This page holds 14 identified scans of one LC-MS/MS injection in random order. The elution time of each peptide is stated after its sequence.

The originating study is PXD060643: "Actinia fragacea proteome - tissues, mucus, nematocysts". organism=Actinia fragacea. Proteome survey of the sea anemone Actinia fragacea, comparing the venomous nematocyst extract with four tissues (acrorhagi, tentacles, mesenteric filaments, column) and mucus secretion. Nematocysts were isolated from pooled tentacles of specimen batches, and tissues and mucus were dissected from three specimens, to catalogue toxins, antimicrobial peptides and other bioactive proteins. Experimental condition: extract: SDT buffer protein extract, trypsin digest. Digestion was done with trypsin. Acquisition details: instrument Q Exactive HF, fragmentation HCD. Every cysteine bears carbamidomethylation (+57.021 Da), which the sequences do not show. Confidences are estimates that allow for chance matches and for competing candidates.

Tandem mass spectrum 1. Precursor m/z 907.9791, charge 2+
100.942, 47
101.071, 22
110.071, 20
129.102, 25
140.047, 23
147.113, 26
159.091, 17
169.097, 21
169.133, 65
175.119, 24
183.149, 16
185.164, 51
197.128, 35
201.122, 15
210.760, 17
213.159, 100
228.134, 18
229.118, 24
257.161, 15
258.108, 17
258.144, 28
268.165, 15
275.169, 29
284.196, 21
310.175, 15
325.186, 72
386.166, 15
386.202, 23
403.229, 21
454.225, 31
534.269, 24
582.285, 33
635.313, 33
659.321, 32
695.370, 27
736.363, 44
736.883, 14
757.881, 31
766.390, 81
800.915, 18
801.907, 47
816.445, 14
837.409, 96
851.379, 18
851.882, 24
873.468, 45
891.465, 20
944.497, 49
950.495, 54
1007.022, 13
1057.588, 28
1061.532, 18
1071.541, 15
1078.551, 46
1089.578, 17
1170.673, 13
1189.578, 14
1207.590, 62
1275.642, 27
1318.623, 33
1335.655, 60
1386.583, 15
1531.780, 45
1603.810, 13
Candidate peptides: {"VLAPVQEQLTTTMQQK": "90%"}
Assigned peaks:
- immonium Q, 101.07
- y1-H2O, 129.10
- y1, 147.11
- AP internal, 169.10
- PV-CO internal, 169.13
- a2, 185.16
- PV internal, 197.13
- b2, 213.16
- VQ internal, 228.13
- y2-H2O, 257.16
- QE internal, 258.11
- y2-NH3, 258.14
- APV internal, 268.17
- y2, 275.17
- b3, 284.20
- PVQ internal, 325.19
- QEQ internal, 386.17
- y3-NH3, 386.20
- y3, 403.23
- PVQE internal, 454.23
- y4, 534.27
- PVQEQ internal, 582.29
- y5, 635.31
- y11-H2O++, 659.32
- PVQEQL internal, 695.37
- y6, 736.36
- y13-NH3++, 757.88
- y13++, 766.39
- y14++, 801.91
- y7, 837.41
- y8, 950.50
- y9-NH3, 1061.53
- y9, 1078.55
- y10-H2O, 1189.58
- y10, 1207.59
- y11-NH3, 1318.62
- y11, 1335.66
- y13, 1531.78
tR = 46.3 min

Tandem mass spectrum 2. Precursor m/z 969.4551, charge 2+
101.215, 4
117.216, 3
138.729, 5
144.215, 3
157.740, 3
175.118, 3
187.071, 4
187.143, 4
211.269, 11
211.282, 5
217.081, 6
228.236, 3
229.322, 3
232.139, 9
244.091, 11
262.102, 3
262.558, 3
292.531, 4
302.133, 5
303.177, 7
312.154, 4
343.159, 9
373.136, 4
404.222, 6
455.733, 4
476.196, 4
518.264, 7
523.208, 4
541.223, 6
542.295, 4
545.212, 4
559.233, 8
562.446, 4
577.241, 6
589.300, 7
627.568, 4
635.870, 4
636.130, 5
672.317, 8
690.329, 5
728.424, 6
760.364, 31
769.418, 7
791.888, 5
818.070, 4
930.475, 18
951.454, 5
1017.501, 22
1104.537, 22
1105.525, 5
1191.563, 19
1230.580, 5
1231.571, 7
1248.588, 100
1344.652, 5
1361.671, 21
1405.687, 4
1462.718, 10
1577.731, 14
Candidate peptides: {"SSSVDTIGSSSGIGNANTAGR": "99%"}
Assigned peaks:
- y1, 175.12
- DT internal, 217.08
- y2, 232.14
- b3-H2O, 244.09
- b3, 262.10
- SVD internal, 302.13
- y3, 303.18
- b4-H2O, 343.16
- y4, 404.22
- b5, 476.20
- y5, 518.26
- b6-H2O, 559.23
- b6, 577.24
- y6, 589.30
- b7-H2O, 672.32
- b7, 690.33
- y8, 760.36
- y10, 930.48
- y11, 1017.50
- y12, 1104.54
- y13, 1191.56
- y14-H2O, 1230.58
- y14-NH3, 1231.57
- y14, 1248.59
- y15-NH3, 1344.65
- y15, 1361.67
- y16, 1462.72
- y17, 1577.73
tR = 30.1 min

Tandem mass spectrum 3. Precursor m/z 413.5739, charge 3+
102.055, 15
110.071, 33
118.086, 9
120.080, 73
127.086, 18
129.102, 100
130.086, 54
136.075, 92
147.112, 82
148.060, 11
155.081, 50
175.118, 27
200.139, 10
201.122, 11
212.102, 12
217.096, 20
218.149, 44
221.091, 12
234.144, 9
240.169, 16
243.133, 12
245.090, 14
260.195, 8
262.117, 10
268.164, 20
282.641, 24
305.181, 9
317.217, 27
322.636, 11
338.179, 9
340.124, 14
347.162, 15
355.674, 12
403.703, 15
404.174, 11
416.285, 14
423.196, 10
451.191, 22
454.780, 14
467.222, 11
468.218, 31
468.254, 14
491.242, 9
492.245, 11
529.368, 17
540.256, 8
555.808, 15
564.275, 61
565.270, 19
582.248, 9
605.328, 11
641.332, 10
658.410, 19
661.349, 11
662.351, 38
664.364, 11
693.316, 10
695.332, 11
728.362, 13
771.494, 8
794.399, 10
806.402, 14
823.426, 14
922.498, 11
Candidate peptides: {"KSDHLELVVAK": "99%"}
Assigned peaks:
- immonium E, 102.06
- immonium H, 110.07
- y1-H2O, 129.10
- y1-NH3, 130.09
- y1, 147.11
- y2-H2O, 200.14
- y2-NH3, 201.12
- y2, 218.15
- LE internal, 243.13
- b5-NH3++, 282.64
- y3, 317.22
- SDH internal, 340.12
- b6-NH3++, 347.16
- b6++, 355.67
- b7-NH3++, 403.70
- y4, 416.29
- b4-NH3, 451.19
- y8++, 454.78
- b4, 468.22
- y5, 529.37
- y10++, 555.81
- b5-NH3, 564.28
- y6, 658.41
- b6-NH3, 693.32
- y7, 771.49
- b7-NH3, 806.40
- b7, 823.43
- b8, 922.50
tR = 18.6 min

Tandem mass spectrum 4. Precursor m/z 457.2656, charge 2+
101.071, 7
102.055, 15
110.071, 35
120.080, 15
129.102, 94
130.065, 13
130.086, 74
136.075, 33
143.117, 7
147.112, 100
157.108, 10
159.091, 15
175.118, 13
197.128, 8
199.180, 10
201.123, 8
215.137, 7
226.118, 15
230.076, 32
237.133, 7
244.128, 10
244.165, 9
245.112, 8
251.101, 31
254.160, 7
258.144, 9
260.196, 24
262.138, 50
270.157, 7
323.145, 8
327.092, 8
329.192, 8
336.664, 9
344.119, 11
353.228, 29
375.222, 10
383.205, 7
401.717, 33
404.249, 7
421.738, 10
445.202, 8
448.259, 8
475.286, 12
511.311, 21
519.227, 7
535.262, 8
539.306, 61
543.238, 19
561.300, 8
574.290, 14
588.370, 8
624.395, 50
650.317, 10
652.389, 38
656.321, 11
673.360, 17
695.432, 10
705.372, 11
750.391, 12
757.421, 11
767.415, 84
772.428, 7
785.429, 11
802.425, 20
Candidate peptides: {"RPVWLDK": "99%"}
Assigned peaks:
- y1-H2O, 129.10
- y1-NH3, 130.09
- y1, 147.11
- immonium W, 159.09
- PV internal, 197.13
- b2-NH3, 237.13
- y2-H2O, 244.13
- y2-NH3, 245.11
- b2, 254.16
- y2, 262.14
- b4++, 270.16
- b3, 353.23
- y3, 375.22
- PVW internal, 383.21
- precursor-H2O++, 448.26
- a4, 511.31
- b4, 539.31
- y4, 561.30
- a5, 624.40
- b5, 652.39
- b6-NH3, 750.39
- y6, 757.42
- b6, 767.42
tR = 19.5 min

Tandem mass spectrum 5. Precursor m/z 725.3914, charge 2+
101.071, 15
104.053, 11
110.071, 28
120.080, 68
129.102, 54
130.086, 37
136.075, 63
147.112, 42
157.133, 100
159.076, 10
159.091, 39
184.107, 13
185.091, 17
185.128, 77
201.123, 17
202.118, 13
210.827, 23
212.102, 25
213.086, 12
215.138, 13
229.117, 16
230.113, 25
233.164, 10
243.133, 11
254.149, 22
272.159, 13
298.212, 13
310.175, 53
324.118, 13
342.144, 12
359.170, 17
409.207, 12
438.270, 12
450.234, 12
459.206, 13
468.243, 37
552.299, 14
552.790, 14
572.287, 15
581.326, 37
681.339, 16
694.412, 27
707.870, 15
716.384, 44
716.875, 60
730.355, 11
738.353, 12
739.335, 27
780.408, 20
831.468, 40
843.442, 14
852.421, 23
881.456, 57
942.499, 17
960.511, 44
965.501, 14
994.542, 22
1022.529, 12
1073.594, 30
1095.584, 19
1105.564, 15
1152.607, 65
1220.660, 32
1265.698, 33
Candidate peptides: {"QTFLEHLLGTYK": "99%"}
Assigned peaks:
- a1, 101.07
- immonium H, 110.07
- immonium F, 120.08
- y1-H2O, 129.10
- y1-NH3, 130.09
- immonium Y, 136.08
- y1, 147.11
- GT internal, 159.08
- a2, 202.12
- b2-H2O, 212.10
- b2-NH3, 213.09
- LE-CO internal, 215.14
- b2, 230.11
- LE internal, 243.13
- LGT-H2O internal, 254.15
- LGT internal, 272.16
- y2, 310.18
- b3-H2O, 359.17
- y4-H2O, 450.23
- y4, 468.24
- y5, 581.33
- y6, 694.41
- precursor-H2O++, 716.38
- precursor-NH3++, 716.88
- b6-H2O, 738.35
- b6-NH3, 739.34
- y7, 831.47
- b7-NH3, 852.42
- y8-H2O, 942.50
- y8, 960.51
- b8-NH3, 965.50
- b9-NH3, 1022.53
- y9, 1073.59
- y10, 1220.66
tR = 61.9 min

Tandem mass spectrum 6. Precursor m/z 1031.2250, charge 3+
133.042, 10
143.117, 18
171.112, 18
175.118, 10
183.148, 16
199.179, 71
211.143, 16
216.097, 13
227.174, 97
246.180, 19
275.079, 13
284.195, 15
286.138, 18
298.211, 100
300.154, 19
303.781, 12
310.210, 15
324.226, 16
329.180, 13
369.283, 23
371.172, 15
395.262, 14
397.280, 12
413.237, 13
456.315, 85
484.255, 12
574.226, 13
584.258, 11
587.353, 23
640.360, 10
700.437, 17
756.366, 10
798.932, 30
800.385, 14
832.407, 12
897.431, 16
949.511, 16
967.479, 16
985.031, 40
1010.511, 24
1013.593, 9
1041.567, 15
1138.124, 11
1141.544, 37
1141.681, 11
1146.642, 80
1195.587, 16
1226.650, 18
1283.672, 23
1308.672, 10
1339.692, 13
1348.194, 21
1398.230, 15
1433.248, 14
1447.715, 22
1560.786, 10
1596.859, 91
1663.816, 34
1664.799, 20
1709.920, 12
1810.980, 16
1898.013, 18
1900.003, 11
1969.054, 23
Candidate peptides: {"ILAVENCPLIASTLPNEDKEALLMPIVK": "99%"}
Assigned peaks:
- immonium C(cam), 133.04
- AV-CO internal, 143.12
- AV internal, 171.11
- PL-CO internal, 183.15
- a2, 199.18
- PL internal, 211.14
- b2, 227.17
- y2, 246.18
- NC internal, 275.08
- LAV internal, 284.20
- b3, 298.21
- AVE internal, 300.15
- PIV internal, 310.21
- PLI internal, 324.23
- KEA internal, 329.18
- a4, 369.28
- CPL internal, 371.17
- PLIA internal, 395.26
- b4, 397.28
- LAVE internal, 413.24
- y4, 456.32
- CPLI internal, 484.26
- PNEDK internal, 584.26
- y5, 587.35
- b6, 640.36
- y6, 700.44
- y14++, 798.93
- b7, 800.39
- b8, 897.43
- y17++, 949.51
- y18++, 985.03
- b9, 1010.51
- y9, 1013.59
- y19++, 1041.57
- y21-NH3++, 1138.12
- y10, 1141.68
- y21++, 1146.64
- y22++, 1226.65
- y23++, 1283.67
- y24-NH3++, 1339.69
- y24++, 1348.19
- y26++, 1433.25
- y14, 1596.86
- y15, 1709.92
- y16, 1810.98
- y17, 1898.01
- y18, 1969.05
tR = 74.2 min

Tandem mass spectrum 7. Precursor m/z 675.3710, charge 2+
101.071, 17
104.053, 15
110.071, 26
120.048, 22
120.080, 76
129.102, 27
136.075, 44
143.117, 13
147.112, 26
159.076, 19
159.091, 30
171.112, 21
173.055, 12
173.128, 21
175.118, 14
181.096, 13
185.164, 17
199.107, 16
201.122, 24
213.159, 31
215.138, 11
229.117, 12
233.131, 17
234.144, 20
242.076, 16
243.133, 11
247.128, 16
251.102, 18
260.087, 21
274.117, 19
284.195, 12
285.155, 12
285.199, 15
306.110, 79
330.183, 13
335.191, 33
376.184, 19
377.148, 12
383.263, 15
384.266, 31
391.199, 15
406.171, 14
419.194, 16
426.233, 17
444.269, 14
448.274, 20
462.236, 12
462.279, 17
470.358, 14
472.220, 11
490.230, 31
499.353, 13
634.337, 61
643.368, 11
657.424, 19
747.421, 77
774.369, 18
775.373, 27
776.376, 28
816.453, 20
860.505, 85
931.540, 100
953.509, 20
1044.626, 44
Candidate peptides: {"TGM[Oxidation]IAILGEITSK": "99%"}
Assigned peaks:
- immonium M, 104.05
- y1-H2O, 129.10
- LG-CO internal, 143.12
- y1, 147.11
- b2, 159.08
- LG internal, 171.11
- IT internal, 215.14
- y2, 234.14
- EI internal, 243.13
- ILG internal, 284.20
- b3, 306.11
- y3, 335.19
- a4, 391.20
- b4, 419.19
- b5-CH4SO, 426.23
- y4, 448.27
- a5, 462.24
- b5-H2O, 472.22
- b5, 490.23
- y6, 634.34
- precursor-CH4SO++, 643.37
- y7, 747.42
- y8, 860.51
- y9, 931.54
- y10, 1044.63
tR = 53.6 min

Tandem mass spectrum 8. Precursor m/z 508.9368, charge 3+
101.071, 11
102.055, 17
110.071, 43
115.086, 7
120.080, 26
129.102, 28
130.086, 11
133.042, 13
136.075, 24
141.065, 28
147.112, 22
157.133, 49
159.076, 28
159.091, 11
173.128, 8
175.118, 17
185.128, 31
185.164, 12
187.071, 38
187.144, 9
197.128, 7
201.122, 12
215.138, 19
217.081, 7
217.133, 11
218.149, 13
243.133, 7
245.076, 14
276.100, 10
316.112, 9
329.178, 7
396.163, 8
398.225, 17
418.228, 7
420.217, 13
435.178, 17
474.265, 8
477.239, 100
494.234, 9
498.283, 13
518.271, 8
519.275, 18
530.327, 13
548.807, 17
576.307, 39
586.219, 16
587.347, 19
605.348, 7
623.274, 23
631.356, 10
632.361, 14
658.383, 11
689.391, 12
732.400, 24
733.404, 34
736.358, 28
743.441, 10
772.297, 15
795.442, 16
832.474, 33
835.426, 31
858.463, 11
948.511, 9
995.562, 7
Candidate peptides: {"ADELTSLHQAIQAK": "99%"}
Assigned peaks:
- immonium Q, 101.07
- immonium E, 102.06
- immonium H, 110.07
- y1-H2O, 129.10
- y1-NH3, 130.09
- y1, 147.11
- a2, 159.08
- b2, 187.07
- y2-NH3, 201.12
- y2, 218.15
- b3, 316.11
- y3-NH3, 329.18
- y7++, 398.23
- y9++, 498.28
- y5, 530.33
- y10++, 548.81
- y11++, 605.35
- y6, 658.38
- y7, 795.44
- y9, 995.56
tR = 35.3 min

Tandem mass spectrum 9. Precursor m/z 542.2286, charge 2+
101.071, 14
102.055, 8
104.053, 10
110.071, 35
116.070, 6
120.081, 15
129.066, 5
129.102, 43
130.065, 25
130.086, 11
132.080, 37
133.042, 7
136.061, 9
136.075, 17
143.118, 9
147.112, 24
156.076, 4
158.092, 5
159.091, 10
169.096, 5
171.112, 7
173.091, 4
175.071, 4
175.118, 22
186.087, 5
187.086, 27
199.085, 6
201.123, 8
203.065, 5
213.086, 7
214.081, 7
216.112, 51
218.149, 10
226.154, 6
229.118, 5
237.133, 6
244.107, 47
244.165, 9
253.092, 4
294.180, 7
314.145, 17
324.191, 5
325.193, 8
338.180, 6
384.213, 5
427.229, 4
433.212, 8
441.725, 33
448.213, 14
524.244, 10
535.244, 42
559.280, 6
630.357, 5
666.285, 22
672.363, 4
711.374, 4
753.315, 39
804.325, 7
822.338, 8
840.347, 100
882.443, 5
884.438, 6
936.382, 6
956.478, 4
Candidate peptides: {"GWSSMSGSER": "99%"}
Assigned peaks:
- immonium E, 102.06
- immonium M, 104.05
- y1-NH3, 158.09
- immonium W, 159.09
- SS internal, 175.07
- y1, 175.12
- a2, 216.11
- b2, 244.11
- y4, 448.21
- y5, 535.24
- y6, 666.29
- y7, 753.32
- y8-H2O, 822.34
- y8, 840.35
tR = 19.7 min

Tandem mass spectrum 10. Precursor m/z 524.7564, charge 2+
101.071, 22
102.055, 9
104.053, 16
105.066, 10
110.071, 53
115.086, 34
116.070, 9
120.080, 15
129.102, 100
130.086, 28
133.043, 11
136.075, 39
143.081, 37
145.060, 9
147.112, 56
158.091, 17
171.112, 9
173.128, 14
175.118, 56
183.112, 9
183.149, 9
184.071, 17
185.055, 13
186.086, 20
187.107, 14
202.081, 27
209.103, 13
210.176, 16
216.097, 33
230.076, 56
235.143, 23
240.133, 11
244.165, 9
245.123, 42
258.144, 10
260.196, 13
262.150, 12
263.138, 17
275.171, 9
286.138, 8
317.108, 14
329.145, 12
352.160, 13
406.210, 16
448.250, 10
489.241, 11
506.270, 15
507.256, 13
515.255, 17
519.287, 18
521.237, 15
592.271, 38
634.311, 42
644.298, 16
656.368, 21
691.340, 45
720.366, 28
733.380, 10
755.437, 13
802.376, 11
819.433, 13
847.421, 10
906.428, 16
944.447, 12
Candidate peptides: {"NDVNM[Oxidation]QALK": "98%"}
Assigned peaks:
- immonium Q, 101.07
- immonium M, 104.05
- y1-H2O, 129.10
- y1-NH3, 130.09
- y1, 147.11
- a2, 202.08
- b2, 230.08
- y2, 260.20
- b3, 329.15
- y6-CH4SO, 656.37
- y6, 720.37
- y7-CH4SO, 755.44
- y7, 819.43
tR = 12.6 min

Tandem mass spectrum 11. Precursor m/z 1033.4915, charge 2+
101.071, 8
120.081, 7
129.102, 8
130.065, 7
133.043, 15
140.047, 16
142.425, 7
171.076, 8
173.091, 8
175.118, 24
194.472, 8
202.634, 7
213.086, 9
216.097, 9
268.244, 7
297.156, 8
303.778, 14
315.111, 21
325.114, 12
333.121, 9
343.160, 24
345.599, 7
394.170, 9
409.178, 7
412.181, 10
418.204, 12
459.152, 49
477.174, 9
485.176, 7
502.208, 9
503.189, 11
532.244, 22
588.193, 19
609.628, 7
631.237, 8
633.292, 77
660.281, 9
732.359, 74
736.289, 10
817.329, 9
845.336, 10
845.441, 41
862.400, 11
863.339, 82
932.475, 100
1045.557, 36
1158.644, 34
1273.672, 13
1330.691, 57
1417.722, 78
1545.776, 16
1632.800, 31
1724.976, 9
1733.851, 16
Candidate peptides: {"ATCTSQSGDLLSIVTNNER": "99%"}
Assigned peaks:
- immonium Q, 101.07
- immonium C(cam), 133.04
- b2, 173.09
- y1, 175.12
- SQ internal, 216.10
- b3-H2O, 315.11
- b3, 333.12
- y3, 418.20
- CTSQ internal, 477.17
- b5-H2O, 503.19
- y4, 532.24
- y5, 633.29
- y6, 732.36
- b7, 736.29
- y7, 845.44
- y8, 932.48
- y9, 1045.56
- y10, 1158.64
- y11, 1273.67
- y12, 1330.69
- y13, 1417.72
- y14, 1545.78
- y15, 1632.80
- y16, 1733.85
tR = 56.6 min

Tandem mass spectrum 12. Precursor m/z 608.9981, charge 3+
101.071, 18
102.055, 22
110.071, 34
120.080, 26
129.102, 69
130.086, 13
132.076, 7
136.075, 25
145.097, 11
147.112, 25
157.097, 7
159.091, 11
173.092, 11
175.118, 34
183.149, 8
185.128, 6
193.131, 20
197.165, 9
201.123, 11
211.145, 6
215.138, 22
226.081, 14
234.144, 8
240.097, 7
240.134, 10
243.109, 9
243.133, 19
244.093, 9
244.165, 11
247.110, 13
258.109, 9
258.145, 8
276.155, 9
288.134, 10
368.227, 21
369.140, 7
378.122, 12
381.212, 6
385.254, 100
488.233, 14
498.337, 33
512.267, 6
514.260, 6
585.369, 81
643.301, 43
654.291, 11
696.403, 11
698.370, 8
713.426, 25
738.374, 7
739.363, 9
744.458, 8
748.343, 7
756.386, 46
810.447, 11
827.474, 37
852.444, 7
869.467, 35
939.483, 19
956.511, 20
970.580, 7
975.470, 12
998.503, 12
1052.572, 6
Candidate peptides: {"KQEQELLENQSIPLR": "99%"}
Assigned peaks:
- immonium Q, 101.07
- immonium E, 102.06
- b2-H2O++, 120.08
- y1, 175.12
- IP-CO internal, 183.15
- y3++, 193.13
- SI internal, 201.12
- IP internal, 211.15
- EL-CO internal, 215.14
- EN-H2O internal, 226.08
- QE-H2O internal, 240.10
- b2-NH3, 240.13
- NQ internal, 243.11
- EL internal, 243.13
- EN internal, 244.09
- QE internal, 258.11
- y3-NH3, 368.23
- y3, 385.25
- y4, 498.34
- b4, 514.26
- y5, 585.37
- b5, 643.30
- y6-NH3, 696.40
- y6, 713.43
- b6-H2O, 738.37
- b6-NH3, 739.36
- b6, 756.39
- y7-NH3, 810.45
- y7, 827.47
- b7-NH3, 852.44
- b7, 869.47
- y8-NH3, 939.48
- y8, 956.51
- b8, 998.50
- y9-NH3, 1052.57
tR = 38.4 min

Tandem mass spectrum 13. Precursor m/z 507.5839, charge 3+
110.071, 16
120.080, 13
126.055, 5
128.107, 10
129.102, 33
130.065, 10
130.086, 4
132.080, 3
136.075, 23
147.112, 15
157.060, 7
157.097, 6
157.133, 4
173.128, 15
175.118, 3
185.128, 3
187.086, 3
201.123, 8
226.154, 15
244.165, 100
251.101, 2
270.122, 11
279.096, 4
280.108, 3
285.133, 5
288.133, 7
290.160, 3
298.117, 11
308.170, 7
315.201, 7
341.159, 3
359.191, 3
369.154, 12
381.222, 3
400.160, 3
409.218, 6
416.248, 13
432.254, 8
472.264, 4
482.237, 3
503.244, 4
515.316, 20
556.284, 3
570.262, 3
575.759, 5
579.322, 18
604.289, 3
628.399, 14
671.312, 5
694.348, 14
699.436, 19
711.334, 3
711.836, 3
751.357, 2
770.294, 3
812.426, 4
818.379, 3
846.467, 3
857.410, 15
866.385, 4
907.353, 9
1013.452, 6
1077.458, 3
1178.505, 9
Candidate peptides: {"VTGIHFDFTSGDPK": "99%"}
Assigned peaks:
- immonium H, 110.07
- immonium F, 120.08
- y1-H2O, 129.10
- y1-NH3, 130.09
- y1, 147.11
- a2, 173.13
- b2, 201.12
- y2-H2O, 226.15
- y2, 244.17
- GIH internal, 308.17
- y3, 359.19
- HFD internal, 400.16
- TGIH internal, 409.22
- y5, 503.24
- y10++, 575.76
- y6, 604.29
- y13++, 711.33
- y13++ M+1, 711.84
- y7, 751.36
- y8, 866.39
- y9, 1013.45
tR = 43.0 min

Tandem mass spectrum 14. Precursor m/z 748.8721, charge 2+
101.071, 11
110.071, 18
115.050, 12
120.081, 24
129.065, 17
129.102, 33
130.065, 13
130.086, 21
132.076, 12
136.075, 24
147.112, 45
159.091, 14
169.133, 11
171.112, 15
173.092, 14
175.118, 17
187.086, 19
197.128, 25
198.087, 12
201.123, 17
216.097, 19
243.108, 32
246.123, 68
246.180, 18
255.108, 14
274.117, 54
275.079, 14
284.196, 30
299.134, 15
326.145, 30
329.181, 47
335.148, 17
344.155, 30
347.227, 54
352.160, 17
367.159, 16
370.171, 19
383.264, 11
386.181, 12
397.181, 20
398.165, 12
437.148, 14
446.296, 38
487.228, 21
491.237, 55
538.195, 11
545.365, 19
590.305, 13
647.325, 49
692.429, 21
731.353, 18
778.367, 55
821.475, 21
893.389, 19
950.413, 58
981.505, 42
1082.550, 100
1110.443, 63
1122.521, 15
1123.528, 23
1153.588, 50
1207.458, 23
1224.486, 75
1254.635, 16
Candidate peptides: {"AGNTATCEFVVTVK": "99%"}
Assigned peaks:
- a2, 101.07
- immonium F, 120.08
- b2, 129.07
- y1-H2O, 129.10
- y1-NH3, 130.09
- y1, 147.11
- b3, 243.11
- y2, 246.18
- b4-H2O, 326.15
- b4, 344.16
- y3, 347.23
- b5-H2O, 397.18
- b5-NH3, 398.17
- CEF internal, 437.15
- y4, 446.30
- TCEF internal, 538.20
- y5, 545.37
- y6, 692.43
- y7, 821.48
- y8, 981.51
- y9, 1082.55
- y10, 1153.59
- y11, 1254.64
tR = 38.8 min